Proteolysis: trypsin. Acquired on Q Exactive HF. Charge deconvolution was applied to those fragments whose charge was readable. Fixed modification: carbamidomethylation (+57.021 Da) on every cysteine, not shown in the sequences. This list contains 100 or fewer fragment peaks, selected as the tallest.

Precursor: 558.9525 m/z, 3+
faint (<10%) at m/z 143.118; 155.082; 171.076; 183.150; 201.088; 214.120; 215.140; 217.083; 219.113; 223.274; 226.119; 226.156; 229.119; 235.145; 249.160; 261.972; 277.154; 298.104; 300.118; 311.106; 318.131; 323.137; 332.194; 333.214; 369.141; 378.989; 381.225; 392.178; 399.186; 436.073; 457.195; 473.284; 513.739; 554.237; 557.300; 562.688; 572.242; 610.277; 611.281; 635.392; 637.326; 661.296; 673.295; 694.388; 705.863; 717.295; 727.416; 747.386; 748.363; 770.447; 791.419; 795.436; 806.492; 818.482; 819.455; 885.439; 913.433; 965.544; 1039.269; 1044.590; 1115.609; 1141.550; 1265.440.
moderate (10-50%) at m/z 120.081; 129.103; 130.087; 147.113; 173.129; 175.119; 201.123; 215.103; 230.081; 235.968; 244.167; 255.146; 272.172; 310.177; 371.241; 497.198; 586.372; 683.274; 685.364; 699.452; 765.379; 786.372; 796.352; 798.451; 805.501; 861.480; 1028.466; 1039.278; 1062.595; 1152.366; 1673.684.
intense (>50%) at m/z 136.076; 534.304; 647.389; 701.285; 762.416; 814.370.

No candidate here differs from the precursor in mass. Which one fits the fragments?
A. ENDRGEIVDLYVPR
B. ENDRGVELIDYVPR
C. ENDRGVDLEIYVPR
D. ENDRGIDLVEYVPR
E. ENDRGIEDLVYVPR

(A)
Counting the matched b and y ions gives 13 for A, 8 for B, 8 for C, 8 for D and 8 for E.

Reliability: 0.99
Peak annotations:
y1: 175.119
y2: 272.172
y3: 371.241
y4: 534.304
y5: 647.389
y6: 762.416
y7: 861.480
b5: 572.242
b6: 701.285
b7: 814.370
b8: 913.433
b9: 1028.466
b10: 1141.550
y2-NH3: 255.146
b5-H2O: 554.237
b6-H2O: 683.274
a6: 673.295
a7: 786.372
a8: 885.439
int(DL-CO): 201.123
int(VD): 215.103
int(DL): 229.119
int(LY-CO): 249.160
int(LY): 277.154
Y immonium: 136.076